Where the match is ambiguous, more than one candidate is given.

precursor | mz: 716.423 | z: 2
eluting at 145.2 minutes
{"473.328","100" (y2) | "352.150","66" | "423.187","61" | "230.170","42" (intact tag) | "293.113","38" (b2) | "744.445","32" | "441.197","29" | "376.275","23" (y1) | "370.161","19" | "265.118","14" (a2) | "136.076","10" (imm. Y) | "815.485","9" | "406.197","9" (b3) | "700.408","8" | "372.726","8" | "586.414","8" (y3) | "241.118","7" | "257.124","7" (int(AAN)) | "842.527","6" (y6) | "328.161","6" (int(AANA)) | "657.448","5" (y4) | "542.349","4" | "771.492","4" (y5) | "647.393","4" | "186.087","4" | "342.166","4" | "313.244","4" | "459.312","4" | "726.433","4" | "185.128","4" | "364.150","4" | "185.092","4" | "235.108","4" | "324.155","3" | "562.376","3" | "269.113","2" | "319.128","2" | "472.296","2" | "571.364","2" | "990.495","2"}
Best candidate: YEILAANAIPK[TMT6plex], probability 99%
Modifications: a TMT 6/10/11-plex tag on K11
Monoisotopic mass: 1430.8336 Da
Explained intensity: 48%
Backbone bonds with an ion: 8 of 10
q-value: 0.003
Neutral mass: 1430.831 Da

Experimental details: organism=Homo sapiens. Experimental condition: material: lung tissue; clinical group: never-smoker lung adenocarcinoma without EGFR or ALK alteration; extract: tryptic peptides, high-pH reversed-phase fraction, global proteome; fraction: 15. Cleavage enzyme: trypsin. MS instrument: Q Exactive | fragmentation: HCD.